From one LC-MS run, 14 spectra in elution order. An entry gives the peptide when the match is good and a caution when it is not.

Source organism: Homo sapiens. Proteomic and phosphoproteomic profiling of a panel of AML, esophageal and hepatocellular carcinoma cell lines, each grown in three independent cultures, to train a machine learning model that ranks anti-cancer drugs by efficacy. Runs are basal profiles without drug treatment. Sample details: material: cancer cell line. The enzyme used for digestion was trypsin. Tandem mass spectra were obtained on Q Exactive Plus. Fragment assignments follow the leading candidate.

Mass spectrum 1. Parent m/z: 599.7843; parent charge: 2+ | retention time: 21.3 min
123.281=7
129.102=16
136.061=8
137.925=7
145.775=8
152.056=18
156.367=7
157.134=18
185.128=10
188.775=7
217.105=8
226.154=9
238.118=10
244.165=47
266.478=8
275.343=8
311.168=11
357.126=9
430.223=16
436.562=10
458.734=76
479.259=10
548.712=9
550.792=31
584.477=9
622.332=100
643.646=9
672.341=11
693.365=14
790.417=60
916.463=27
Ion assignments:
244.165: y(2) +PK
622.332: y(6)
693.365: y(7) +A
790.417: y(8) +P
185.128: b(2) +LA
129.102: y(1)-18
226.154: y(2)-18
430.223: y(9)-98^2
916.463: y(10)-98
458.734: y(10)-98^2
311.168: b(4)-98
479.259: b(6)-98
157.134: a(2)
550.792: prec-98^2
Assignment: LAGS(ph)PAPSGHPK [firm]
Modified residues: phosphorylation on S4 | Monoisotopic mass: 1197.5543 Da | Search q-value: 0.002 | Specificity: one end was not made by the enzyme

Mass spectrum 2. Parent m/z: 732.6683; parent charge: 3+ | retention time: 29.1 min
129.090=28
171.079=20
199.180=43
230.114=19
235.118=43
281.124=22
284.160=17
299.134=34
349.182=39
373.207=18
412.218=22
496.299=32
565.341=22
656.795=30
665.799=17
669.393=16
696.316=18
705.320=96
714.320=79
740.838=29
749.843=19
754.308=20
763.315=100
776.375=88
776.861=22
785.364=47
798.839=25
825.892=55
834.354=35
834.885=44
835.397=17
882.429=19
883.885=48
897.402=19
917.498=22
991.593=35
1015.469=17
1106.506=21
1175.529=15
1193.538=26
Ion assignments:
349.182: y(3) +SSR
763.315: y(14)^2
798.839: y(15)^2 +A
834.354: y(16)^2 +A
883.885: y(17)^2 +V
230.114: b(3) +GAT
1106.506: y(11)-98
1193.538: y(12)-98
665.799: y(13)-98^2
714.320: y(14)-98^2
754.308: y(14)-18^2
749.843: y(15)-98^2
785.364: y(16)-98^2
299.134: b(4)-18
412.218: b(5)-18
235.118: internal-PH
373.207: internal-ATSL
Assignment: GATSLVAAPHSSSSS(ph)PSKDSSR [fair]; else GATSLVAAPHSSSS(ph)SPSKDSSR [speculative]; else GATSLVAAPHSSS(ph)SSPSKDSSR [speculative]
These differ only in where the modification sits.

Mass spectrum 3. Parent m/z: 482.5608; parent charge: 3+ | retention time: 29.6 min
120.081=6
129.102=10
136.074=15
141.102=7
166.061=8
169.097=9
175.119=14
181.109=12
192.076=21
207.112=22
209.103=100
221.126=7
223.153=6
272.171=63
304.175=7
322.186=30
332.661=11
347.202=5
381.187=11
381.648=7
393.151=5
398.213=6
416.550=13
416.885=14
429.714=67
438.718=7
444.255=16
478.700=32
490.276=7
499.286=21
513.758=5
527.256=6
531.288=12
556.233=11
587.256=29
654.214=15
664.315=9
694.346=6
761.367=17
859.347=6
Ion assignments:
175.119: y(1) +R
272.171: y(2) +P
381.648: y(6)^2
859.347: y(7) +P
478.700: y(8)^2 +P
209.103: b(2) +AH
322.186: b(3) +I
490.276: b(5) +PA
398.213: y(4)-98
527.256: y(5)-98
664.315: y(6)-98
332.661: y(6)-98^2
761.367: y(7)-98
381.187: y(7)-98^2
429.714: y(8)-98^2
513.758: y(10)-98^2
304.175: b(3)-18
181.109: a(2)
141.102: internal-PA-28
169.097: internal-PA
Assignment: AHIPAPPHEGS(ph)PR [firm]
Modified residues: phosphorylation on S11 | Monoisotopic mass: 1444.6613 Da | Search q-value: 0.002 | Specificity: one end was not made by the enzyme

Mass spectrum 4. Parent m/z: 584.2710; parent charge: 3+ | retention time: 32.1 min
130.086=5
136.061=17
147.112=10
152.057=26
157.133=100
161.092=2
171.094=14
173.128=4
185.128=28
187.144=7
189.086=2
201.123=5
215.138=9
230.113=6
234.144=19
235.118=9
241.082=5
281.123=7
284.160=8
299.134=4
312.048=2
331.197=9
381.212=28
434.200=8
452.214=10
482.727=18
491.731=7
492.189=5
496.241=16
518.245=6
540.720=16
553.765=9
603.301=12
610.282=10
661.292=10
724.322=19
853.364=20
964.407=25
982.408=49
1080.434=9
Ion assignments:
147.112: y(1) +K
234.144: y(2) +S
331.197: y(3) +P
492.189: y(9)^2
1080.434: y(10) +P
540.720: y(10)^2
661.292: y(13)^2 +VAA
230.113: b(3) +GAT
130.086: y(1)-17
491.731: y(10)-98^2
299.134: b(4)-18
Assignment: GATSLVAAPHSSSSS(ph)PSK [speculative]; else GATSLVAAPHSS(ph)SSSPSK [speculative]; else GATSLVAAPHS(ph)SSSSPSK [speculative]; else GATSLVAAPHSSS(ph)SSPSK [speculative]
These differ only in where the modification sits.

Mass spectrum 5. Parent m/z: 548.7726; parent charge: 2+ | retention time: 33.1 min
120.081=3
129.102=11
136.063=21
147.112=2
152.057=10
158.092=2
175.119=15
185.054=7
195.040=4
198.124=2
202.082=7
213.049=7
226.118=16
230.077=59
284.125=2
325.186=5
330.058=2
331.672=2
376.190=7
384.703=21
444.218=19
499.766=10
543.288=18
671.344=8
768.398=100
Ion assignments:
175.119: y(1) +R
444.218: y(4) +GPD
543.288: y(5) +V
671.344: y(6) +Q
768.398: y(7) +P
384.703: y(7)^2
230.077: b(2) +DN
158.092: y(1)-17
376.190: y(7)-17^2
213.049: b(2)-17
202.082: a(2)
198.124: internal-PQ-28
226.118: internal-PQ
325.186: internal-VPQ
Assignment: DNVPQVGPDR [firm]
Modified residues: none | Monoisotopic mass: 1095.5309 Da | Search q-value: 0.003 | Specificity: one end was not made by the enzyme

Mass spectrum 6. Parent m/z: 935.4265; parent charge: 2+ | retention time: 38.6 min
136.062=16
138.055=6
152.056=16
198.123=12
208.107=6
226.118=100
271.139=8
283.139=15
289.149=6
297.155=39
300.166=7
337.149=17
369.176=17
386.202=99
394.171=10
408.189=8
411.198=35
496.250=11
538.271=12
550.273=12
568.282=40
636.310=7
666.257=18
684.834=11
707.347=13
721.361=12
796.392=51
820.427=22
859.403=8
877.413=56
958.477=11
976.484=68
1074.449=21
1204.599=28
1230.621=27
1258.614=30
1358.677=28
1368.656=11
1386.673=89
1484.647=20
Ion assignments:
289.149: y(3) +QAA
386.202: y(4) +P
796.392: y(8)
1204.599: y(12)
666.257: b(6)
1074.449: b(10)
1484.647: b(14)
271.139: y(3)-18
369.176: y(4)-17
568.282: b(6)-98
877.413: b(9)-98
976.484: b(10)-98
1258.614: b(13)-98
1386.673: b(14)-98
198.123: internal-QP-28
226.118: internal-QP
283.139: internal-PGQ
297.155: internal-PQA
411.198: internal-PGQQ
636.310: internal-PGQQPQ
Assignment: SS(ph)PSARPPDVPGQQPQAA [tentative]; else S(ph)SPSARPPDVPGQQPQAA [speculative]; else SSPS(ph)ARPPDVPGQQPQAA [speculative]
These differ only in where the modification sits.

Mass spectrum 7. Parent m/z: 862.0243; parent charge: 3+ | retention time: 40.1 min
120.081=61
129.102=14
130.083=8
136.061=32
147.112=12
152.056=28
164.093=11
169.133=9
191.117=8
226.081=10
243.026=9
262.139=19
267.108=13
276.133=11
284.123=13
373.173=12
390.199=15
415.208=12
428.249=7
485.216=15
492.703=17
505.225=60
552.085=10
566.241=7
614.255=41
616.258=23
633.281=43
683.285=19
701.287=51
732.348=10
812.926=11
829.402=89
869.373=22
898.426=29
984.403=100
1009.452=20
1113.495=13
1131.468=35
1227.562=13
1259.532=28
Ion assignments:
147.112: y(1) +K
262.139: y(2) +D
390.199: y(3) +Q
505.225: y(4) +D
633.281: y(5) +Q
732.348: y(6) +V
829.402: y(7) +P
415.208: y(7)^2
485.216: b(4)
614.255: b(5) +E
701.287: b(6) +S
869.373: b(8) +PA
984.403: b(9) +D
492.703: b(9)^2
1131.468: b(10) +F
566.241: b(10)^2
1259.532: b(11) +Q
129.102: y(1)-18
373.173: y(3)-17
616.258: y(5)-17
898.426: y(8)-98
1227.562: y(11)-98
683.285: b(6)-18
191.117: a(2)
267.108: internal-EH
276.133: internal-FQ
284.123: internal-PAD
120.081: imm F
Assignment: AFEHESPADFQNSQS(ph)PVQDQDK [good]
Modified residues: phosphorylation on S15 | Monoisotopic mass: 2583.0551 Da | Specificity: one end was not made by the enzyme

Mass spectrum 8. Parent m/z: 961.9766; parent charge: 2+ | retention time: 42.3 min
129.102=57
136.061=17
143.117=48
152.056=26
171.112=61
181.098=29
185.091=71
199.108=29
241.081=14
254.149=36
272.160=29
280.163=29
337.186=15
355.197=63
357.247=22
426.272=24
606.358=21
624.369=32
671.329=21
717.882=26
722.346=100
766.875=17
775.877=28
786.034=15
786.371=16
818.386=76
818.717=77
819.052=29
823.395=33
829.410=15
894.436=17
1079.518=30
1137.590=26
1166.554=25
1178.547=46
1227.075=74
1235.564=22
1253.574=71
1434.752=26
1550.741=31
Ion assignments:
357.247: y(3) +PIK
722.346: y(6) +PTS(ph)
823.395: y(7) +T
894.436: y(8) +A
1079.518: y(10) +GQ
1253.574: y(12) +SS
1550.741: y(15) +PTV
775.877: y(15)^2
171.112: b(2) +AV
272.160: b(3) +T
129.102: y(1)-18
426.272: y(4)-98
624.369: y(6)-98
1235.564: y(12)-18
766.875: y(15)-18^2
254.149: b(3)-18
355.197: b(4)-18
143.117: a(2)
181.098: internal-TP-18
199.108: internal-TP
Assignment: AVTTPTVSSGQATPTS(ph)PIK [good]
Modified residues: phosphorylation on S16 | Monoisotopic mass: 1921.9398 Da | Specificity: one end was not made by the enzyme

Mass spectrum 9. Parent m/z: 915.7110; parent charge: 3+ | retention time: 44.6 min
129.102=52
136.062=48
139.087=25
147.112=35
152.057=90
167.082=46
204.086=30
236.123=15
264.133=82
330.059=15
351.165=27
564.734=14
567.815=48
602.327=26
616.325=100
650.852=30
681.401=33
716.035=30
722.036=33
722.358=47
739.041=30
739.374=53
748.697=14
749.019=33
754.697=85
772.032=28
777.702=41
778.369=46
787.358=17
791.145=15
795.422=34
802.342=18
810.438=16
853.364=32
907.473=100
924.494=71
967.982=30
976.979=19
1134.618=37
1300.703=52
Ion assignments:
147.112: y(1) +K
681.401: y(6)
810.438: y(7) +E
924.494: y(8) +N
1134.618: y(10) +PI
567.815: y(10)^2
129.102: y(1)-18
907.473: y(8)-17
602.327: y(11)-98^2
1300.703: y(12)-98
650.852: y(12)-98^2
Assignment: MSS(ph)PPSS(ph)PQKC(cam)PS(ph)PINEHNGLIK [speculative]; else MS(ph)S(ph)PPSSPQKC(cam)PS(ph)PINEHNGLIK [speculative]; else MS(ph)SPPSS(ph)PQKC(cam)PS(ph)PINEHNGLIK [speculative]; else MSS(ph)PPS(ph)SPQKC(cam)PS(ph)PINEHNGLIK [speculative]
These differ only in where the modification sits.

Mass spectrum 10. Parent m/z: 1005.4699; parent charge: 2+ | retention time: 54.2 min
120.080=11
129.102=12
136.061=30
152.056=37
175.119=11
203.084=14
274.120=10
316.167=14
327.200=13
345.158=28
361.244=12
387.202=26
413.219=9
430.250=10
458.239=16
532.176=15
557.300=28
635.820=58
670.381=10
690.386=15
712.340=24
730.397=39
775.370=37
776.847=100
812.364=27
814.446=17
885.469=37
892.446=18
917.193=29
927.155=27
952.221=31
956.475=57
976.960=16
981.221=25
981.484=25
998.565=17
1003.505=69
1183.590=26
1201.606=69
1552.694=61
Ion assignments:
361.244: y(3) +LTK
690.386: y(6) +PTM
1003.505: y(9) +PES
1201.606: y(11) +PT
1552.694: y(14) +PSS(ph)
776.847: y(14)^2
812.364: y(15)^2 +A
203.084: b(2) +MA
316.167: b(3) +L
387.202: b(4) +A
458.239: b(5) +A
129.102: y(1)-18
1183.590: y(11)-18
635.820: y(12)-98^2
956.475: prec-98^2
327.200: internal-ALAA
Assignment: MALAAPSS(ph)PTPESPTMLTK [good]; else MALAAPS(ph)SPTPESPTMLTK [speculative]
These differ only in where the modification sits.
Modified residues: phosphorylation on S8 | Monoisotopic mass: 2008.9251 Da | Specificity: one end was not made by the enzyme

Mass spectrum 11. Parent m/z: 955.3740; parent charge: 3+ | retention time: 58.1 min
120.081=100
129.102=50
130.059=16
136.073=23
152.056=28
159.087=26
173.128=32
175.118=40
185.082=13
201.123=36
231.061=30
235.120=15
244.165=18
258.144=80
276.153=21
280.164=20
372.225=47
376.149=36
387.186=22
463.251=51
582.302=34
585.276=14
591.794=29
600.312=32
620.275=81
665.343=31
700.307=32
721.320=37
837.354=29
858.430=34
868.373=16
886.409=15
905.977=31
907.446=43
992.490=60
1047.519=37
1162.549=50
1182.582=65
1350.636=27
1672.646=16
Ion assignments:
463.251: y(4)
600.312: y(5) +H
1047.519: y(9)
1162.549: y(10) +D
372.225: b(4)
582.302: y(5)-18
120.081: imm F
136.073: imm Y
Assignment: KSGVSS(ph)DNEDDDDEEDGNYLHPSLF [speculative]; else KSGVS(ph)SDNEDDDDEEDGNYLHPSLF [speculative]
These differ only in where the modification sits.

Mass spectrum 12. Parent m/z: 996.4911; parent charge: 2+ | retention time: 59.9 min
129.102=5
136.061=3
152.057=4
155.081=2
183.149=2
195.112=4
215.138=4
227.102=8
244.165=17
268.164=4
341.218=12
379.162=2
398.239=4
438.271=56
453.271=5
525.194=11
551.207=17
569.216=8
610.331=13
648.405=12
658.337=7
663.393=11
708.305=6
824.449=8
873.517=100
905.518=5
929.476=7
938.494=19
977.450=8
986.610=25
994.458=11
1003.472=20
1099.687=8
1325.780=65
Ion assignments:
244.165: y(2) +PK
341.218: y(3) +P
438.271: y(4) +P
648.405: y(6) +PL
873.517: y(9) +PGA
986.610: y(10) +L
1099.687: y(11) +L
1325.780: y(13) +PE
663.393: y(13)^2
129.102: y(1)-18
569.216: b(6)-98
155.081: internal-PG
195.112: internal-PP
227.102: internal-PE
268.164: internal-LPG
453.271: internal-PELL
Assignment: GDTS(ph)PEPELLPGAPLPPPK [fair]; else GDT(ph)SPEPELLPGAPLPPPK [speculative]
These differ only in where the modification sits.

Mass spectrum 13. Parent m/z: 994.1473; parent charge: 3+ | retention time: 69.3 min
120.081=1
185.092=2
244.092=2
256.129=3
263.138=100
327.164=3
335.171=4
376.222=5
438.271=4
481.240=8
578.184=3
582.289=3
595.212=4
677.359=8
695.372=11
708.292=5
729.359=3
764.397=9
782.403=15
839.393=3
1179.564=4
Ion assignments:
263.138: y(2) +PF
376.222: y(3) +I
481.240: b(5)
582.289: b(6) +T
695.372: b(7) +L
782.403: b(8) +S
1179.564: b(12)
335.171: b(4)-18
677.359: b(7)-18
764.397: b(8)-18
185.092: internal-SP
244.092: internal-EN
256.129: internal-GPT
327.164: internal-PTQ
120.081: imm F
Assignment: PGPTQTLSPNGENNNDIIQDNNGTIIPF [good]
Modified residues: none | Monoisotopic mass: 2979.4210 Da | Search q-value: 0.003 | Specificity: one end was not made by the enzyme

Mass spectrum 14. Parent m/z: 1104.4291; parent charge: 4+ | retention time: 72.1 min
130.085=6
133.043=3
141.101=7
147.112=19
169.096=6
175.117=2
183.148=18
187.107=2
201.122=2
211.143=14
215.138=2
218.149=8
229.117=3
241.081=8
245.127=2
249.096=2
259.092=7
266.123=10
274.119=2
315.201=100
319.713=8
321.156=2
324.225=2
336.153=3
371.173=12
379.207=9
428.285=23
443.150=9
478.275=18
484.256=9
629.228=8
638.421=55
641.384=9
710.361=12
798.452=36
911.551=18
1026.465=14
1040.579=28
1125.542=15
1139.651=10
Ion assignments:
147.112: y(1) +K
218.149: y(2) +A
315.201: y(3) +P
428.285: y(4) +L
638.421: y(6) +PI
319.713: y(6)^2
798.452: y(7) +C(cam)
1040.579: y(9) +EL
1139.651: y(10) +V
266.123: b(2) +HQ
379.207: b(3) +I
478.275: b(4) +V
710.361: b(6) +TM
1026.465: b(9) +SND
1125.542: b(10) +V
130.085: y(1)-17
201.122: y(2)-17
249.096: b(2)-17
141.101: internal-PA-28
169.096: internal-PA
183.148: internal-PI-28
211.143: internal-PI
229.117: internal-EV
241.081: internal-EE-18
259.092: internal-EE
274.119: internal-LC(cam)
324.225: internal-PIL
371.173: internal-LC(cam)P
484.256: internal-LC(cam)PI
133.043: imm C(cam)
Assignment: HQIVTMSNDVS(ph)EEES(ph)EEEEEDS(ph)DEEEVELC(cam)PILPAK [fair]